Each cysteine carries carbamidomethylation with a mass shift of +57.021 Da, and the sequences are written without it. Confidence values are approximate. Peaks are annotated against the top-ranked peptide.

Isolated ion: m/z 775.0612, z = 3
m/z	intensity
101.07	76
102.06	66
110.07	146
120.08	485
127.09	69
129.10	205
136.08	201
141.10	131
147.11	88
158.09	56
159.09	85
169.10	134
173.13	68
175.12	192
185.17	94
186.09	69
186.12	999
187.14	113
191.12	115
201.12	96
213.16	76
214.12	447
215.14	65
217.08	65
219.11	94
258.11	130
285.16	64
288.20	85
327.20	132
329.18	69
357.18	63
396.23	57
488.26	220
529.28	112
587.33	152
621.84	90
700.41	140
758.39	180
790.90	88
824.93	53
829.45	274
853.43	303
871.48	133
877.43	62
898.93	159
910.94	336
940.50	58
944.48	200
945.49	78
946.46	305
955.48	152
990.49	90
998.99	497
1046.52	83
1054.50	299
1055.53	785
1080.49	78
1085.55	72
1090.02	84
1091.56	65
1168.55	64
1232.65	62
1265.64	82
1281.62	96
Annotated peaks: y1 +R = 175.12, y4 +GQQ = 488.26, y5 +V = 587.33, y6 +L = 700.41, y7 +E = 829.45, y8 +N[+0.9840] = 944.48, y13²⁺ = 790.90, y15²⁺ +TD = 898.93, y16²⁺ +L = 955.48, y17²⁺ +S = 998.99, y18²⁺ +L = 1055.53, b2 +NV = 214.12, b3 +L = 327.20, b10 = 1085.55, y1-NH3 = 158.09, y16-H2O²⁺ = 946.46, y18-H2O²⁺ = 1046.52, b4-H2O = 396.23, a2 = 186.12, int LS-CO = 173.13, int VL-CO = 185.17, int GQ = 186.09, int LT-CO = 187.14, int LS = 201.12, int VL = 213.16, int LT = 215.14, int TD = 217.08, int VGQ = 285.16, Imm-Q = 101.07, Imm-E = 102.06, Imm-F = 120.08
Assignment: NVLSLTDRGEFFN[+0.9840]ELVGQQR
Reliability: firm
PTMs: deamidation on N13
Molecular formula: C101H159N29O34
Theoretical neutral mass: 2322.1604 Da
Error: +0.6 ppm
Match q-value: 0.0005
Taxon: Mus musculus
Precursor neutral mass: 2322.162 Da

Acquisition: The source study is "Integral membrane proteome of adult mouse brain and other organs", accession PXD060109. The sample is from Mus musculus. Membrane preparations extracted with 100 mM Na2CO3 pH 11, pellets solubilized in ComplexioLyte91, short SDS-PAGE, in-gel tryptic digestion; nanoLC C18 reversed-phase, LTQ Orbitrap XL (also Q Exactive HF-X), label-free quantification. Conditions of this sample: genotype: wild type; material: bladder; extract: integral membrane fraction (carbonate-extracted); time: adult. Peptides were produced with trypsin as the protease.